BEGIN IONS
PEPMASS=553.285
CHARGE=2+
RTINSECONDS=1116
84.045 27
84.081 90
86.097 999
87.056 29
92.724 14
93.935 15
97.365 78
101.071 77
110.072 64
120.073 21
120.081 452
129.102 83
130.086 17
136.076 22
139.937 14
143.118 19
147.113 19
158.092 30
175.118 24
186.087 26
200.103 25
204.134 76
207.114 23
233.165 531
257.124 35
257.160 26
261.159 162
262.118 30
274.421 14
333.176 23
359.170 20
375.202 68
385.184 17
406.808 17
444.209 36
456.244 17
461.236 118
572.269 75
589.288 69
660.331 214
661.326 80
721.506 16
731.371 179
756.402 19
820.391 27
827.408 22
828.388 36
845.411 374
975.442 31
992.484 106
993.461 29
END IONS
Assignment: IFNAAQQEGK
How sure: 99%
Formula: C48H76N14O16
Calculated monoisotopic mass: 1104.5564 Da
Backbone bonds with an ion: 9 of 9
From protein: Extracellular solute-binding protein, family 1 (Pden_2152, A1B400)
Protein's organism: Paracoccus denitrificans
Neutral mass: 1104.555 Da
Stretches of unproven order: none
Fragment annotation: 147.11 y1, 204.13 y2, 333.18 y3, 461.24 y4, 589.29 y5, 660.33 y6, 731.37 y7, 845.41 y8, 992.48 y9, 261.16 b2, 375.20 b3, 129.10 y1-H2O, 130.09 y1-NH3, 444.21 y4-NH3, 572.27 y5-NH3, 827.41 y8-H2O, 828.39 y8-NH3, 975.44 y9-NH3, 233.17 a2, 158.09 int NA-CO, 186.09 int NA, 200.10 int AQ, 257.12 int QQ, 262.12 int FN, 385.18 int NAAQ, 84.05 imm. E-H2O, 84.08 imm. K-NH3, 86.10 imm. L/I, 87.06 imm. N, 101.07 imm. Q, 120.08 imm. F

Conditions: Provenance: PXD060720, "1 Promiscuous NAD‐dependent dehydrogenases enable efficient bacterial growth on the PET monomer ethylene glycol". Source species: Paracoccus denitrificans SD1. Sample details: material: cells. Protein cleavage by trypsin. Measured on Orbitrap Exploris 480 (HCD).